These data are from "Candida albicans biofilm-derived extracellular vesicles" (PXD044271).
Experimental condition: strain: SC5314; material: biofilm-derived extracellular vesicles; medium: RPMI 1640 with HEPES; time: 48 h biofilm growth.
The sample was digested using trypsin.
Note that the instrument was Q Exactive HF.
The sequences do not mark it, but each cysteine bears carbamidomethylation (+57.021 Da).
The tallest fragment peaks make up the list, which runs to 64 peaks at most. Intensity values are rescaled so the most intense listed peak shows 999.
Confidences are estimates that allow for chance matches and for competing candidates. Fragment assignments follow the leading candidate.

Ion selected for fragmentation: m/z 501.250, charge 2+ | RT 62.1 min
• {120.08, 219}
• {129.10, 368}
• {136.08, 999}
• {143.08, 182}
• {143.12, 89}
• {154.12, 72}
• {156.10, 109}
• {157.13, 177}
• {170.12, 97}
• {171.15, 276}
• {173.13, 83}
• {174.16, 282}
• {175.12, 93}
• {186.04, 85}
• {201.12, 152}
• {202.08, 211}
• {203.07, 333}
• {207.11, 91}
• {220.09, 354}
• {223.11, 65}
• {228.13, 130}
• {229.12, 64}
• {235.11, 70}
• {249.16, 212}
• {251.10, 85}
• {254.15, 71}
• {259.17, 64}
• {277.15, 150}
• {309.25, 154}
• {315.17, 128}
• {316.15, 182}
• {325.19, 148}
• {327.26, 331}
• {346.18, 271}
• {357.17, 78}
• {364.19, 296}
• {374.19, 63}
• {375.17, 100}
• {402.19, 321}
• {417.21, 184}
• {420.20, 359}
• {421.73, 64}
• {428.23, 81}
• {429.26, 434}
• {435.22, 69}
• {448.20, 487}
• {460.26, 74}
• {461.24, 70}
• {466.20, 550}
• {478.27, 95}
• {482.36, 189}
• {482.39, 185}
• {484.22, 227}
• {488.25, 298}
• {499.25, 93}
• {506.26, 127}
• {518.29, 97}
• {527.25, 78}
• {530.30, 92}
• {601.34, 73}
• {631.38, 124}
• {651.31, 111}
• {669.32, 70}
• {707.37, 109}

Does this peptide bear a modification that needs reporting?
Modifications to report: none.

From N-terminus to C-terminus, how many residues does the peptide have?
It contains 9 residues.

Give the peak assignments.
{"220.09": "y2 +NS", "143.08": "b2 +AA", "506.26": "b5 +YSL", "669.32": "b6 +Y", "202.08": "y2-H2O", "203.07": "y2-NH3", "315.17": "y3-H2O", "316.15": "y3-NH3", "375.17": "b4-H2O", "488.25": "b5-H2O", "651.31": "b6-H2O", "478.27": "a5", "346.18": "internal-YSL-H2O", "364.19": "internal-YSL", "435.22": "internal-AYSL", "527.25": "internal-YSLY", "136.08": "imm. Y"}

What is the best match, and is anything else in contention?
AAYSLYLNS
Posterior probability: 98%

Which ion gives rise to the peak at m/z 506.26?
m/z 506.26, ion b5, the first 5 residues (AAYSL), charge 1+.

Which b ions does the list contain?
b2, b5 and b6.